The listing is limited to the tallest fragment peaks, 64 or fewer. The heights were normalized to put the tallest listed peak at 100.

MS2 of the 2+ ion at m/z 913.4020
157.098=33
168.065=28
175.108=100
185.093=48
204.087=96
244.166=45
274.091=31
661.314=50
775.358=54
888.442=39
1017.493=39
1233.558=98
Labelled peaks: a2 175.11, b2-H2O 185.09, y2 244.17, y6 661.31, y7 775.36, y8 888.44, y9 1017.49, y11 1233.56
Match: TTSSDTSEELNSQDSPK
Certainty: very likely, 90%
PTMs: none; Elemental formula: C71H116N20O36; Theoretical neutral mass: 1824.7861 Da; Mass error: +1.8 ppm; Backbone bonds with an ion: 6 of 16; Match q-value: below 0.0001; Protein match: Na(+)/H(+) exchange regulatory cofactor NHE-RF (NHERF1, F7C1X7); Order not shown by the fragments: T1-T6, S7-E8, S12-S15, P16-K17

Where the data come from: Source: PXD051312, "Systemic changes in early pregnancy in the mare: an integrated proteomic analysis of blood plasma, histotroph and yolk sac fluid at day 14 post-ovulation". Source species: Equus caballus. The sample was digested using trypsin. Fragmentation method: HCD.